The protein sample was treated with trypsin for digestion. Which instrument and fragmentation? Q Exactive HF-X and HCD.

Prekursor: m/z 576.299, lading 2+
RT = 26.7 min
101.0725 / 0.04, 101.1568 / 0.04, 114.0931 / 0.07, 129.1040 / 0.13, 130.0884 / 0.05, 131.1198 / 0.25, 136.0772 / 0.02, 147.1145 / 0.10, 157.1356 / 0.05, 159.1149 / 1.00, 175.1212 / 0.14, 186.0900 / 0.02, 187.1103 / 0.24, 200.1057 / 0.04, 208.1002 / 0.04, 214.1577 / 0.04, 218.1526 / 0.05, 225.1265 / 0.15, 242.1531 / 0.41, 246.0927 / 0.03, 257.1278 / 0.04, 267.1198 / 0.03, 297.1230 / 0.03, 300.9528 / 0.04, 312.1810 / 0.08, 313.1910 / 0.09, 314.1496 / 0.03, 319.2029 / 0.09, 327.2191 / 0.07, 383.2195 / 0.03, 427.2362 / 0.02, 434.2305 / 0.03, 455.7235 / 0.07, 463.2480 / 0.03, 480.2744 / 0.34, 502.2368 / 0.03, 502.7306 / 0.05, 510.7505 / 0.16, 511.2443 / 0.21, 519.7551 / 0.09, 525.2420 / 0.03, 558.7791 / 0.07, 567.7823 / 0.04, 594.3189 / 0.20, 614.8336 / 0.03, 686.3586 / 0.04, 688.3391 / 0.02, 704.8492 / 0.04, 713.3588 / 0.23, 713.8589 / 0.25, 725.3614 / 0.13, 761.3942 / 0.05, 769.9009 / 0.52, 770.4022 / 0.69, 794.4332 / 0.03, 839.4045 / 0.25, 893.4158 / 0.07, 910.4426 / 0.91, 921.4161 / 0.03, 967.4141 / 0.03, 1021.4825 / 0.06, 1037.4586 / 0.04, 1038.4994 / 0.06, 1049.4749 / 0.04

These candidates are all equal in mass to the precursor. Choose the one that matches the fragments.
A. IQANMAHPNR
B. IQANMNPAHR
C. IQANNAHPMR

B, i.e. IQANMNPAHR.

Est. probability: 99%
Annotation:
y1: 175.1212
y2: 312.1810
y3: 383.2195
y4: 480.2744
y5: 594.3189
y6: 725.3614
y7: 839.4045
y8: 910.4426
y8²⁺: 455.7235
y9: 1038.4994
y9²⁺: 519.7551
b2: 242.1531
b3: 313.1910
b4: 427.2362
y4-NH3: 463.2480
y8-NH3: 893.4158
y9-NH3: 1021.4825
y9-NH3²⁺: 511.2443
b2-NH3: 225.1265
a2: 214.1577
precursor-NH3²⁺: 567.7823
AN internal: 186.0900
QA internal: 200.1057
NM internal: 246.0927
QAN internal: 314.1496
immonium Q: 101.0725